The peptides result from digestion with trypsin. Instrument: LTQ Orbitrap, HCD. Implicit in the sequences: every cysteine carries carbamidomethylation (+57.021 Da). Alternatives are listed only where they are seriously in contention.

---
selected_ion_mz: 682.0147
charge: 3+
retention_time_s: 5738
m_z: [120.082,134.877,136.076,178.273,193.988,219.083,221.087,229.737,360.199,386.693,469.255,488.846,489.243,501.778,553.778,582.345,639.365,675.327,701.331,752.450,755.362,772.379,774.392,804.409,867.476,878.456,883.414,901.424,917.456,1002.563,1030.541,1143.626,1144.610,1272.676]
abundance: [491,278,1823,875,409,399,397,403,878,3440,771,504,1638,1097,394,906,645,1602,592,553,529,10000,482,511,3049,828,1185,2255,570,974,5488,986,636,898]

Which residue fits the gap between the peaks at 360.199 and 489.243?
The residue mass of glutamate (E) is 129.043, which matches the gap of 129.044.

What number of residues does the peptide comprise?
Residues: 17.

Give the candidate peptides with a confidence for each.
IFAHLGLDYIEPWERNA
Confidence: 99%
Alternatives: none

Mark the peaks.
120.082 = imm(F), 136.076 = imm(Y), 360.199 = y3, 386.693 = y6²⁺, 469.255 = b4, 489.243 = y4, 582.345 = b5, 639.365 = b6, 675.327 = y5, 752.450 = b7, 755.362 = y6-NH3, 772.379 = y6, 867.476 = b8, 883.414 = y7-H2O, 901.424 = y7, 1030.541 = b9, 1143.626 = b10, 1272.676 = b11

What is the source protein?
DNA nucleotidylexotransferase (DNTT, P04053), residues 493 to 509.

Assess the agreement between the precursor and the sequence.
Compared with the calculated m/z (682.0144), the error amounts to +0.4 ppm.

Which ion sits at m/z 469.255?
m/z: 469.255 | Ion: b4 | Description: the first 4 residues (IFAH), charge 1+

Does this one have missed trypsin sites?
1 missed, following R15.